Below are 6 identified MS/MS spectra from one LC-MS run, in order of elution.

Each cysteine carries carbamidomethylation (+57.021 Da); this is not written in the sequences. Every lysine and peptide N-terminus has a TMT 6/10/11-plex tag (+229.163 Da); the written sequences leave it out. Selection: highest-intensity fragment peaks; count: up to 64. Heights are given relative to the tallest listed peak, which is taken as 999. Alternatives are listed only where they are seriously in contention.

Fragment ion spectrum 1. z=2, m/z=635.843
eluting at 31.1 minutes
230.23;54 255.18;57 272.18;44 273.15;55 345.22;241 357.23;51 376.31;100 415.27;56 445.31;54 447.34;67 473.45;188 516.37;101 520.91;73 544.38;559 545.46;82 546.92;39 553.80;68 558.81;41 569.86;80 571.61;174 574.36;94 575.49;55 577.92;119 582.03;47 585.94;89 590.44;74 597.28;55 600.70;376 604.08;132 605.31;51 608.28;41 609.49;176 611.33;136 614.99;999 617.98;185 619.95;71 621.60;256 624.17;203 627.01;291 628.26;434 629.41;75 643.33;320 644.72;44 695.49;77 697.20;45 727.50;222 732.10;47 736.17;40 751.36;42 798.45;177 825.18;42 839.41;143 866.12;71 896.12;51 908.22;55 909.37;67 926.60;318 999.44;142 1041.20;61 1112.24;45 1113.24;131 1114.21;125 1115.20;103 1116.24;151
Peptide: DQAVPVCPR (confidence 99%)
Modifications: only the fixed ones
Calculated monoisotopic mass: 1269.6702 Da
Explained intensity: 42%
Backbone bonds with an ion: 6 of 8
Interpreted peaks: 544.38 b3; 628.26 y5; 643.33 b4; 926.60 y8; 627.01 prec-H2O(2+); 345.22 b1; 727.50 y6; 473.45 b2; 798.45 y7; 839.41 b6; 999.44 b7; 611.33 y5-NH3; 516.37 a3; 545.46 b3 iso1; 629.41 y5 iso1; 255.18 y2-NH3; 415.27 y3-NH3; 445.31 a2; 272.18 y2

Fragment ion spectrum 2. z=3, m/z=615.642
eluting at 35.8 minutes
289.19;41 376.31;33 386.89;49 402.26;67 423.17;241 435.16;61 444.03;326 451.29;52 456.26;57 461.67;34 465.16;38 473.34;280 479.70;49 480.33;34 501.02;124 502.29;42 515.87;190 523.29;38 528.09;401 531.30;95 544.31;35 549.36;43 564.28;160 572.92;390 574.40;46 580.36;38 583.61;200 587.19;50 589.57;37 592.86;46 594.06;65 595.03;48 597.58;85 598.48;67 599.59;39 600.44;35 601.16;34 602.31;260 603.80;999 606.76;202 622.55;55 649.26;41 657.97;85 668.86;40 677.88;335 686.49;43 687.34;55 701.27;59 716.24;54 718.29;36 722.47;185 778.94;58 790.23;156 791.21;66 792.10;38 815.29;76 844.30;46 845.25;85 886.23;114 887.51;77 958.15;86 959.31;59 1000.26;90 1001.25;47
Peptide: HFSDQGENVAEINR (confidence 99%)
Modifications: only the fixed ones
Calculated monoisotopic mass: 1843.9016 Da
Explained intensity: 28%
Backbone bonds with an ion: 8 of 13
Interpreted peaks: 572.92 b8(2+); 602.31 y5; 423.17 b5(2+); 515.87 b7(2+); 722.47 b11(2+); 501.02 y9(2+); 531.30 y4; 657.97 b10(2+); 815.29 y7; 402.26 y3; 701.27 y6; 778.94 b12(2+); 716.24 b4; 844.30 b5; 289.19 y2

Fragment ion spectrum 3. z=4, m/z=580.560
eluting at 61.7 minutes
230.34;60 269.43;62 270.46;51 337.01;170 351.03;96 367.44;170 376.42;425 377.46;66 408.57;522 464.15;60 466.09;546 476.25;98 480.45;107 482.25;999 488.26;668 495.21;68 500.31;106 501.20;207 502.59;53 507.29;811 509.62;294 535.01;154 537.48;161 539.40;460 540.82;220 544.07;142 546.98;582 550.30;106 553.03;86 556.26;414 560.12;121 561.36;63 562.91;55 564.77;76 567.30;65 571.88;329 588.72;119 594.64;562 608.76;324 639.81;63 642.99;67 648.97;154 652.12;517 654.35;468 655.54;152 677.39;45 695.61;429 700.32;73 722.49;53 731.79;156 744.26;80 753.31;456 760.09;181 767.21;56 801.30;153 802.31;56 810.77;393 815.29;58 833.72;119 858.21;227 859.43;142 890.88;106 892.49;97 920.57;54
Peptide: HIGYDDSSKGFDYK (confidence 99%)
Modifications: only the fixed ones
Calculated monoisotopic mass: 2318.2151 Da
Explained intensity: 67%
Backbone bonds with an ion: 13 of 13
Interpreted peaks: 507.29 b10(3+); 488.26 b9(3+); 594.64 b12(3+); 466.09 b6(2+); 408.57 b5(2+); 652.12 y7(2+); 654.35 y3; 539.40 y2; 753.31 y9(2+); 695.61 y8(2+); 376.42 y1; 556.26 b11(3+); 810.77 y10(2+); 509.62 b7(2+); 540.82 y10(3+); 760.09 b10(2+); 367.44 b1; 537.48 b3; 731.79 b9(2+); 648.97 b13(3+); 655.54 y3 iso1; 544.07 b8-H2O(2+); 833.72 b11(2+); 480.45 b2; 890.88 b12(2+); 500.31 b7-H2O(2+); 351.03 b4(2+); 553.03 b8(2+); 700.32 b4; 377.46 y1 iso1; 269.43 b3(2+); 464.15 y8(3+); 920.57 y12(2+); 722.49 b9-H2O(2+); 502.59 y9(3+)

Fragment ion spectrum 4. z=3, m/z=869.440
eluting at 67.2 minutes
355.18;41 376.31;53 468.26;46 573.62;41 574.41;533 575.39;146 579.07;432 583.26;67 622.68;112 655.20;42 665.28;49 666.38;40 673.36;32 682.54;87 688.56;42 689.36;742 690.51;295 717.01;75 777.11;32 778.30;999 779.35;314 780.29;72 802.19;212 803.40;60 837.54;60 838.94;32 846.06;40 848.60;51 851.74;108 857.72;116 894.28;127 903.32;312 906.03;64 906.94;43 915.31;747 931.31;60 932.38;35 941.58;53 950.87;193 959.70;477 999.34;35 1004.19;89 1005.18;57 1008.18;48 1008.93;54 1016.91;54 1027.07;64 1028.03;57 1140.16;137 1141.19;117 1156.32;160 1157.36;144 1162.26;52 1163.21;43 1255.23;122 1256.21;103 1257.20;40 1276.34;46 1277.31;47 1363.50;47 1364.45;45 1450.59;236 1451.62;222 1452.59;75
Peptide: SSCTLPEGTNSSPQEIDPTK (confidence 99%)
Modifications: only the fixed ones
Calculated monoisotopic mass: 2605.2947 Da
Explained intensity: 76%
Backbone bonds with an ion: 10 of 19
Interpreted peaks: 778.30 b5; 915.31 y15(2+); 689.36 y4; 574.41 y3; 959.70 b16(2+); 579.07 y8(2+); 779.35 b5 iso1; 903.32 b15(2+); 690.51 y4 iso1; 1450.59 b12; 1451.62 b12 iso1; 802.19 y13(2+) or y5; 950.87 b16-H2O(2+) or b16-NH3(2+); 1156.32 y8; 575.39 y3 iso1; 1157.36 y8 iso1; 894.28 b15-H2O(2+) or b15-NH3(2+); 622.68 y9(2+); 1004.19 b7; 682.54 b11(2+); 931.31 y6; 1005.18 b7 iso1; 1016.91 b17(2+); 665.28 b4; 1363.50 b11; 1276.34 b10; 1364.45 b11 iso1; 932.38 y6 iso1; 673.36 b11-H2O(2+)

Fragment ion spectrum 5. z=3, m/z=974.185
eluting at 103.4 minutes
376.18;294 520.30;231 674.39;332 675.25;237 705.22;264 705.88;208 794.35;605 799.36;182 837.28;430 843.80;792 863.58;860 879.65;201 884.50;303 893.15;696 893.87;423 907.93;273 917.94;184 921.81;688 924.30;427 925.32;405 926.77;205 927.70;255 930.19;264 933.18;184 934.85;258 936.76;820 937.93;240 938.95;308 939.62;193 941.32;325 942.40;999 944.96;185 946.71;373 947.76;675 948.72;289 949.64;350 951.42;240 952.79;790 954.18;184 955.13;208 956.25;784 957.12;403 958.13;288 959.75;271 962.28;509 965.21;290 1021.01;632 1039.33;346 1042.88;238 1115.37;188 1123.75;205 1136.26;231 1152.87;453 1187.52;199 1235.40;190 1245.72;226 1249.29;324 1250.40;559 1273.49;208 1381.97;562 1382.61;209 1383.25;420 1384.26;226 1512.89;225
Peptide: AMSYKPICPTCQTSYGIQK (confidence 99%)
Modifications: only the fixed ones
Calculated monoisotopic mass: 2919.5265 Da
Explained intensity: 21%
Backbone bonds with an ion: 9 of 18
Interpreted peaks: 893.15 y13(2+); 1152.87 b16(2+); 837.28 y5; 924.30 y6; 1039.33 b5; 674.39 y4; 941.32 y14(2+); 884.50 b11(2+); 376.18 y1; 705.22 b8(2+); 1042.88 b14(2+); 520.30 b5(2+); 1273.49 b18(2+); 1123.75 b15(2+); 1115.37 b15-NH3(2+) or b15-H2O(2+)

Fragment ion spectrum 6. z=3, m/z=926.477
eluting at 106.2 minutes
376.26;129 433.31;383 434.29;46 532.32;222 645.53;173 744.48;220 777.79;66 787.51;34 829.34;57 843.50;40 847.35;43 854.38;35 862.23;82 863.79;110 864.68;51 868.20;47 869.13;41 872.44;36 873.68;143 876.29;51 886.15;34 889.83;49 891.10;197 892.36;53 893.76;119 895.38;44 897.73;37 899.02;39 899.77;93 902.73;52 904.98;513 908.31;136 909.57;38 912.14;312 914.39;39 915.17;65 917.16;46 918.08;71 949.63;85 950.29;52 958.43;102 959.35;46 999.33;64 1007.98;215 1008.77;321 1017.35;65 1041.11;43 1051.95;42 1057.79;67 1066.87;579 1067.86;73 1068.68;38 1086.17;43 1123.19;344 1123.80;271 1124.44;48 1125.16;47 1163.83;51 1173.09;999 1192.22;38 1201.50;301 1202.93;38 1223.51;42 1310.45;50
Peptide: AGSSPSLEQDDGDEETSVVIVGK (confidence 90%)
Modifications: only the fixed ones
Calculated monoisotopic mass: 2776.4020 Da
Explained intensity: 51%
Backbone bonds with an ion: 8 of 22
Interpreted peaks: 1173.09 b21(2+); 1066.87 b19(2+); 433.31 y2; 1123.19 y19(2+) or b20(2+); 1008.77 b18-H2O(2+); 1201.50 b22(2+) or b10; 532.32 y3; 744.48 y5; 645.53 y4 or y10(2+); 873.68 b15(2+); 376.26 y1; 958.43 b8; 434.29 y2 iso1; 959.35 b8 iso1; 843.50 y6

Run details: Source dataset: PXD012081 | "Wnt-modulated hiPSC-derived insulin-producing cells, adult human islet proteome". This sample is of Homo sapiens origin. The study tests whether modulating Wnt signalling (WNT3A, WNT4, WNT5A, WNT5B, WNT5A plus WNT5B, or the tankyrase inhibitor G007-LK) helps hiPSC-derived stage 7 insulin-producing cells mature toward adult human islets. Cells from three hiPSC lines at stages S6, S7 day 7, S7 day 14 and Wnt-modulated S7 cells, together with pooled adult human islets, were compared by TMT 11-plex global proteomics. Each LC-MS run is one basic-pH fraction of a multiplexed pool, so each run holds all conditions. Protein cleavage by trypsin. The spectra come from Orbitrap Fusion, and fragmentation was by CID. Low-resolution MS/MS; allow 0.5 m/z on fragment masses.